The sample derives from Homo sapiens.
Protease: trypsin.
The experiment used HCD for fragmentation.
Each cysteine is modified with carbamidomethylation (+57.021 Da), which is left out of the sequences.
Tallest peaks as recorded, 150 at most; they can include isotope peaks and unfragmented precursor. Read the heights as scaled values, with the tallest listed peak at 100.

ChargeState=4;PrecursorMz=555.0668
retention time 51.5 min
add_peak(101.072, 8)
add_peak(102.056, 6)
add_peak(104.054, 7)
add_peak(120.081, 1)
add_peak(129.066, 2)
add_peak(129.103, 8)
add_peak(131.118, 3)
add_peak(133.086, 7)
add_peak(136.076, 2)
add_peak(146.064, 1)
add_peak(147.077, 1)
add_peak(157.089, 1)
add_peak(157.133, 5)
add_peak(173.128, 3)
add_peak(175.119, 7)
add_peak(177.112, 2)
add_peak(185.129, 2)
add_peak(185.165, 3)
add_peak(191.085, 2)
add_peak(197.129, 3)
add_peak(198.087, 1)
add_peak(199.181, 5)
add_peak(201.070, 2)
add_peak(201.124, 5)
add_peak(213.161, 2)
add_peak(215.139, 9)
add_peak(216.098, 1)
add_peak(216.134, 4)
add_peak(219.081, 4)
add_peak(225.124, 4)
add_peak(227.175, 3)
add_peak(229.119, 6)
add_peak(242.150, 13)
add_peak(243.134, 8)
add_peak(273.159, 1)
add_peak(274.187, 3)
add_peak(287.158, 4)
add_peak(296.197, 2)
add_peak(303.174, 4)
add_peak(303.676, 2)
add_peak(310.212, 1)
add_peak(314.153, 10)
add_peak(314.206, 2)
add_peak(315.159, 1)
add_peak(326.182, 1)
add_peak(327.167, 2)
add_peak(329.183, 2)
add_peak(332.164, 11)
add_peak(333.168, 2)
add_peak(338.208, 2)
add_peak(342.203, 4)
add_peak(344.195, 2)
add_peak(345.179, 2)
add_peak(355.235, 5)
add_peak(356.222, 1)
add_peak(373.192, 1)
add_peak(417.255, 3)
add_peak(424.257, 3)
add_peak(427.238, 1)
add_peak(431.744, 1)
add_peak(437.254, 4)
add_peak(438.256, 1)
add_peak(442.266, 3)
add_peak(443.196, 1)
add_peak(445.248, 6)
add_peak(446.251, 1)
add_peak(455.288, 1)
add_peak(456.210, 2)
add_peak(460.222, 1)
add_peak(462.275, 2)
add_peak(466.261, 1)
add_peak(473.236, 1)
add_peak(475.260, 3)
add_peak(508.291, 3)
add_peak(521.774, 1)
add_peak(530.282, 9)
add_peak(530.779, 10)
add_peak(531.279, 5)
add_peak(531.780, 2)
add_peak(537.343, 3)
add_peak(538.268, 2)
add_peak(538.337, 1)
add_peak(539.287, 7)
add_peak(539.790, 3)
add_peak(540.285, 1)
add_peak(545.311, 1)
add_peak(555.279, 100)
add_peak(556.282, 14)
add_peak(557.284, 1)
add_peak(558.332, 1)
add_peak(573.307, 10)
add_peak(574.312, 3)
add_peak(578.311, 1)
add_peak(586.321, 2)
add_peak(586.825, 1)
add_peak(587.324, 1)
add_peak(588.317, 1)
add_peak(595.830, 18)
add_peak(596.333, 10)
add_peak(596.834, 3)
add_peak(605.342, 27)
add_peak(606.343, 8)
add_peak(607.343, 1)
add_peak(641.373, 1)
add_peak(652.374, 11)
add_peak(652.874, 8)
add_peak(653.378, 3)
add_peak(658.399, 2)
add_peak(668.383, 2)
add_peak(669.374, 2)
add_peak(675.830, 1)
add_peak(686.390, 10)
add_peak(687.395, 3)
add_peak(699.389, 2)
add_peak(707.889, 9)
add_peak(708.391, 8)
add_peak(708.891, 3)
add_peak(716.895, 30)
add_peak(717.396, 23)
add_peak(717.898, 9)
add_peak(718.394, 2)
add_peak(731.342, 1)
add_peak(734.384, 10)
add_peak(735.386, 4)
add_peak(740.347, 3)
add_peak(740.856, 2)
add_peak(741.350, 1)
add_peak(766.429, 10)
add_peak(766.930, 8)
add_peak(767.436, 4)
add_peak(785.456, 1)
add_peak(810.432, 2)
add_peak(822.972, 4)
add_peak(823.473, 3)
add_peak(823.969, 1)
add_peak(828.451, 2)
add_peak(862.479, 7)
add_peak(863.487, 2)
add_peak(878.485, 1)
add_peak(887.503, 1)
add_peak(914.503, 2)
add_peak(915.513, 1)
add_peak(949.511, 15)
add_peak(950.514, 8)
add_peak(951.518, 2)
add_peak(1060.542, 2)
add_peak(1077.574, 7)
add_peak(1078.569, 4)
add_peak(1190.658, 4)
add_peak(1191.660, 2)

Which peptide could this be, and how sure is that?
MSLLQLVEILQSKEPAYVR (prob. 0.99)

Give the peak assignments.
101.072 Imm-Q | 102.056 Imm-E | 104.054 Imm-M | 136.076 Imm-Y | 173.128 SL-CO internal | 175.119 y1 | 185.165 LV-CO internal | 191.085 a2 | 198.087 QS-H2O internal | 199.181 LL-CO internal | 201.070 b2-H2O | 201.124 SL internal | 213.161 LV internal | 215.139 EI-CO internal | 216.098 QS internal | 216.134 SK internal | 219.081 b2 | 225.124 EI-H2O internal | 227.175 LL internal | 229.119 VE internal | 242.150 LQ internal | 243.134 EI internal | 274.187 y2 | 296.197 SLL-H2O internal | 303.174 y5++ | 303.676 y5++ 13C | 314.153 b3-H2O | 314.206 SLL internal | 315.159 b3-H2O 13C | 326.182 QSK-H2O internal | 327.167 SKE-H2O internal | 329.183 LQS internal | 332.164 b3 | 333.168 b3 13C | 342.203 LVE internal | 344.195 QSK internal | 345.179 SKE internal | 355.235 LLQ internal | 417.255 a4 | 427.238 b4-H2O | 431.744 y7++ | 437.254 y3 | 438.256 y3 13C | 442.266 SLLQ internal | 445.248 b4 | 446.251 b4 13C | 455.288 LVEI internal | 473.236 QSKE internal | 475.260 y8++ | 508.291 y4 | 530.282 y9-H2O++ | 530.779 y9-NH3++ | 531.279 y9-NH3++ 13C | 531.780 y9-NH3++ 13C2 | 539.287 y9++ | 539.790 y9++ 13C | 545.311 a5 | 573.307 b5 | 574.312 b5 13C | 588.317 y5-NH3 | 595.830 y10++ | 596.333 y10++ 13C | 596.834 y10++ 13C2 | 605.342 y5 | 606.343 y5 13C | 607.343 y5 13C2 | 652.374 y11++ | 652.874 y11++ 13C | 653.378 y11++ 13C2 | 658.399 a6 | 668.383 b6-H2O | 686.390 b6 | 687.395 b6 13C | 707.889 y12-H2O++ | 708.391 y12-H2O++ 13C | 708.891 y12-H2O++ 13C2 | 716.895 y12++ | 717.396 y12++ 13C | 717.898 y12++ 13C2 | 718.394 y12++ 13C3 | 734.384 y6 | 735.386 y6 13C | 766.429 y13++ | 766.930 y13++ 13C | 767.436 y13++ 13C2 | 785.456 b7 | 822.972 y14++ | 823.473 y14++ 13C | 823.969 y14++ 13C2 | 862.479 y7 | 863.487 y7 13C | 878.485 y15-NH3++ | 914.503 b8 | 915.513 b8 13C | 949.511 y8 | 950.514 y8 13C | 951.518 y8 13C2 | 1060.542 y9-NH3 | 1077.574 y9 | 1078.569 y9 13C | 1190.658 y10 | 1191.660 y10 13C

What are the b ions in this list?
b2, b3, b4, b5, b6, b7 and b8.